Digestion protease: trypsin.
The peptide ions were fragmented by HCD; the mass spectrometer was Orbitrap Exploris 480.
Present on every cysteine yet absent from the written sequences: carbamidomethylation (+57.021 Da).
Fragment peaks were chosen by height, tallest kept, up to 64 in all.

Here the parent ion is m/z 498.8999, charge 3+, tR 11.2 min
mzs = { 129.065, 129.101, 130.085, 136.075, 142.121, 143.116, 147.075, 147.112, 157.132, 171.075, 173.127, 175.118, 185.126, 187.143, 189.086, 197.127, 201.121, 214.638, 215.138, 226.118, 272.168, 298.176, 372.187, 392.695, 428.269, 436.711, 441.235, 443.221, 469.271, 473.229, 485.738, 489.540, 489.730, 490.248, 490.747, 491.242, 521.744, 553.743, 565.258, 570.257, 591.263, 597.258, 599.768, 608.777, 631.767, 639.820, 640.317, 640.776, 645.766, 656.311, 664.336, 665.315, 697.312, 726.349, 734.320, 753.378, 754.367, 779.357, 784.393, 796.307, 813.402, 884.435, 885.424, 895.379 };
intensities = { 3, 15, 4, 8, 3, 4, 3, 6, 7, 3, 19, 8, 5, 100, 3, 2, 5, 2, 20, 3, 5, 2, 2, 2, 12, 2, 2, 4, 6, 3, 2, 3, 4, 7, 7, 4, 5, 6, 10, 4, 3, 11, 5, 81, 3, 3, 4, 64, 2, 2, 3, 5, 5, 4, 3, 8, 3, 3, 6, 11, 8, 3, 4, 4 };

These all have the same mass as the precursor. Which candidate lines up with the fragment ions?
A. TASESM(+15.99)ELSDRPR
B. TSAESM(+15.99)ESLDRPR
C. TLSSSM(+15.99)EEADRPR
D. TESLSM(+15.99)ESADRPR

C fits best.

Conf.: 0.99
Fragment annotation: 173.127 = int. LS-CO; 175.118 = y1; 187.143 = a2; 197.127 = b2-H2O; 201.121 = int. LS; 214.638 = y3²⁺; 215.138 = b2; 272.168 = y2; 372.187 = y6²⁺; 428.269 = y3; 436.711 = y7²⁺; 521.744 = y9-CH4SO²⁺; 553.743 = y9²⁺; 565.258 = y10-CH4SO²⁺; 597.258 = y10²⁺; 608.777 = y11-CH4SO²⁺; 631.767 = y11-H2O²⁺; 640.776 = y11²⁺; 665.315 = y12-CH4SO²⁺; 697.312 = y12²⁺; 726.349 = y6-NH3